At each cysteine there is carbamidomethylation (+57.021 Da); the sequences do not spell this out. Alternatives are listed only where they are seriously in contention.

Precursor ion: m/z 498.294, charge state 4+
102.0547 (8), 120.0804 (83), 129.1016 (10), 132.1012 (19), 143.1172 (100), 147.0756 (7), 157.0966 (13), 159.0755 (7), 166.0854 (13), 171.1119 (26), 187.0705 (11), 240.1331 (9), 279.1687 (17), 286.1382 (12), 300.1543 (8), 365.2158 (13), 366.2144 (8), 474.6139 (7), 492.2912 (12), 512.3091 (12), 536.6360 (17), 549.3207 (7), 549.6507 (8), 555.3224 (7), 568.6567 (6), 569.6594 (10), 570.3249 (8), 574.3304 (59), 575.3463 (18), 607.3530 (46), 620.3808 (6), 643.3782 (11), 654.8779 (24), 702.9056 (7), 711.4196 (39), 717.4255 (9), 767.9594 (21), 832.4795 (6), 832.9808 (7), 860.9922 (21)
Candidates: {"GLVGEIIKRFEQKGFRL": "near certain, 99%"}
Chemical formula: C92H152N26O23
Monoisotopic mass: 1989.1524 Da
Explained intensity: 79%
Bonds covered: 9 of 16
Order not shown by the fragments: G1-L2, K8-Q12, G14-R16
Identified fragments:
  132.10 y1
  492.29 y4
  620.38 y5
  654.88 y10^2
  711.42 y11^2
  474.61 y11^3
  767.96 y12^2
  512.31 y12^3
  832.48 y13^2
  555.32 y13^3
  860.99 y14^2
  574.33 y14^3
  607.35 y15^3
  171.11 b2
  366.21 y6-17^2
  702.91 y11-17^2
  143.12 a2
  129.10 int VG-28
  157.10 int VG
  159.08 int GE-28
  187.07 int GE
  286.14 int VGE
  300.15 int GEI
  102.05 E immonium
  120.08 F immonium
  832.98 y13^2 13C

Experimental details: The sample comes from Homo sapiens. Fragmentation was done with HCD.